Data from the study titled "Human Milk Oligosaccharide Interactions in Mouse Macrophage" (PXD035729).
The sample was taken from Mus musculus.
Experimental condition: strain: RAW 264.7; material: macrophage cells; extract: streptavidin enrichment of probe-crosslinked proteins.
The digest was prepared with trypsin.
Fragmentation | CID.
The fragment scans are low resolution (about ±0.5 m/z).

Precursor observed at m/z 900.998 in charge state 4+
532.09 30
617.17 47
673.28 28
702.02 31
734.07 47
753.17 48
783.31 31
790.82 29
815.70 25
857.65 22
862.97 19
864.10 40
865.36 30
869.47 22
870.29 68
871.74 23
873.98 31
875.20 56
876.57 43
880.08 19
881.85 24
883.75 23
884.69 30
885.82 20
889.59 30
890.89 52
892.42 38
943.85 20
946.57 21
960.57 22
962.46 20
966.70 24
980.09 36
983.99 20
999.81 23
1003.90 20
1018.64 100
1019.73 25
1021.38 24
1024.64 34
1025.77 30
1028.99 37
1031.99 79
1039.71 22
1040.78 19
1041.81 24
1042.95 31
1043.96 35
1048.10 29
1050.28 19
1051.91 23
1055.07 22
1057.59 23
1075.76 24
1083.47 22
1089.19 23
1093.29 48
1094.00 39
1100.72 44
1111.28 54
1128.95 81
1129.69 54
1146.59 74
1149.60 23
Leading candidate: (+229.16)-RLAAEDVTFIGPDTHAIQAMGDK(+229.16)IESK(+229.16) [fairly confident, 95%]
Modified residues: a TMT 6/10/11-plex tag on the N-terminus, a TMT 6/10/11-plex tag on K23 and a TMT 6/10/11-plex tag on K27; Formula: C150[13C]12H265N38[15N]3O48S; Theoretical neutral mass: 3599.9590 Da; Share of listed intensity explained: 13%; Backbone bonds with an ion: 7 of 26; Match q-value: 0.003; Protein match: Propionyl-CoA carboxylase alpha chain, mitochondrial (Pcca, Q91ZA3); Taxon: Mus musculus; Precursor neutral mass: 3599.963 Da
Explained peaks:
y5++ 532.09
b11++ 702.02
y16+++ 734.07
y13++ 943.85
b16++ 962.46
y15++ 1051.91
b18++ 1083.47
y17++ 1128.95